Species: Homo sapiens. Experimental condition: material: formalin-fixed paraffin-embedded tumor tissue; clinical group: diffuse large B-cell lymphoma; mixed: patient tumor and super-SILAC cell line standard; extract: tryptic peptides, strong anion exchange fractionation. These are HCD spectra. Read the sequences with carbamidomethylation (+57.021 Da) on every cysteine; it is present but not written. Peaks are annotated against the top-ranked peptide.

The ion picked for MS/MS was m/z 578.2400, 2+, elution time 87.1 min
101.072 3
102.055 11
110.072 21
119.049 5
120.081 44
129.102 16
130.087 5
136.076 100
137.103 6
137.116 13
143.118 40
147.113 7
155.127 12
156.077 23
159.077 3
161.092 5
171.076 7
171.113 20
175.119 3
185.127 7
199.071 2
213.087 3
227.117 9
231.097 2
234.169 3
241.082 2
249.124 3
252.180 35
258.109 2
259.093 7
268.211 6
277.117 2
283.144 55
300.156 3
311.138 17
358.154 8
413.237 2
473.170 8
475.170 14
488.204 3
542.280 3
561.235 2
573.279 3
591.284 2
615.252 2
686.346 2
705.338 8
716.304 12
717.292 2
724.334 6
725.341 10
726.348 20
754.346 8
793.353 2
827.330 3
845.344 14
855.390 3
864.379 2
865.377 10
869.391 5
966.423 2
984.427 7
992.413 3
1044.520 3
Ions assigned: {"101.072": "Q immonium", "102.055": "E immonium", "110.072": "H immonium", "120.081": "F immonium", "136.076": "Y immonium", "156.077": "y_1", "213.087": "internal ET-H2O", "231.097": "internal ET", "249.124": "internal FE-CO", "258.109": "internal EQ", "277.117": "internal FE", "283.144": "a_2", "311.138": "b_2", "358.154": "y_3", "615.252": "y_5", "716.304": "y_6", "827.330": "y_7-H2O", "845.344": "y_7", "992.413": "y_8"}
Sequences that fit:
#1 YFETEQMAH: 0.99
Modifications: none | Formula: C51H70N12O17S | Monoisotopic mass: 1154.4703 Da | Backbone bonds with an ion: 6 of 8 | Protein: F-BAR and double SH3 domains protein 2 (FCHSD2, O94868) | Protein positions: 155-163